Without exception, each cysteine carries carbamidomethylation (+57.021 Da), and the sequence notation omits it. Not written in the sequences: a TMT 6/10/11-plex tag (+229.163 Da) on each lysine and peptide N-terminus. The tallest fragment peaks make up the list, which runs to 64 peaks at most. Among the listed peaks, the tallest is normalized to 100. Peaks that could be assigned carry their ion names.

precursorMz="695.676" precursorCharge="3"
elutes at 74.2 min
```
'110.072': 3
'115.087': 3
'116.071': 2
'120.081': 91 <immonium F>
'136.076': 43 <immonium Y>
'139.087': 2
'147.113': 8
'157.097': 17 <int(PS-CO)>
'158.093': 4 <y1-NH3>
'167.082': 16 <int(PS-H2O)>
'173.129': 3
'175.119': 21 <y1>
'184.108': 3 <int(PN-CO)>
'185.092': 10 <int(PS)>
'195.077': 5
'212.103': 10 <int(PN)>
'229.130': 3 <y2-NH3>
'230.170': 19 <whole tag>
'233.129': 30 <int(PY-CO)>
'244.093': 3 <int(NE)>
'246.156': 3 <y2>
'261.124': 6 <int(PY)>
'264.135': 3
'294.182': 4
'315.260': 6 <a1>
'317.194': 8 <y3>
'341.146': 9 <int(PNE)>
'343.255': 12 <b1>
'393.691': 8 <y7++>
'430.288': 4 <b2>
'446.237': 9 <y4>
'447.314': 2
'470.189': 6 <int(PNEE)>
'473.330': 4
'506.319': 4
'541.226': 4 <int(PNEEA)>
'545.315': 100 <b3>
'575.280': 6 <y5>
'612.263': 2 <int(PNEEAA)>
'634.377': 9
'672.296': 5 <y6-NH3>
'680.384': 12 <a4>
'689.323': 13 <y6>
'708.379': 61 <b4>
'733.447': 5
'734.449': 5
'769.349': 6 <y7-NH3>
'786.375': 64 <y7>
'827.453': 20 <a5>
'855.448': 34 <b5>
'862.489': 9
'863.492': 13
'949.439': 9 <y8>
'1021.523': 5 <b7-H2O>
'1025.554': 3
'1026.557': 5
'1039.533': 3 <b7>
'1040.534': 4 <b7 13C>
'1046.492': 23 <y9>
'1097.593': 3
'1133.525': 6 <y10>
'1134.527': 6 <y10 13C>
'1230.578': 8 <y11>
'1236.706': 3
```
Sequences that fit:
1) LSDYFPSPYPNEEAAR	99%
Mods: only the fixed ones
Formula: C92[13C]4H138N21[15N]O30
Calculated mass: 2084.0054 Da
Explained intensity: 88%
Bond coverage: 15 of 15
Protein's organism: Drosophila melanogaster
Residues the ladder does not order: none

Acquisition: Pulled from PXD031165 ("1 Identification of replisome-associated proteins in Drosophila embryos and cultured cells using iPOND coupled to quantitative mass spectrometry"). Origin (species): Drosophila melanogaster. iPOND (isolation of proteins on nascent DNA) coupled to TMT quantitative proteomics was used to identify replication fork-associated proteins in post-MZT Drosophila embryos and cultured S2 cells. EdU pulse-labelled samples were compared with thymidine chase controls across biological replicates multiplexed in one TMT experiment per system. EdU pulse (about 10 min) or thymidine chase (30 min), formaldehyde fixation, click biotinylation, streptavidin capture; trypsin digestion, TMT10plex labelling, MudPIT LC-MS/MS on Exploris 480 (embryos) or Q Exactive HF (S2 cells), Proteome Discoverer search results. Sample details: extract: iPOND streptavidin pull-down of EdU-labelled nascent chromatin; multiplexed conditions: EdU pulse and thymidine chase replicates. Protein digestion was performed with trypsin. Frag. method: HCD.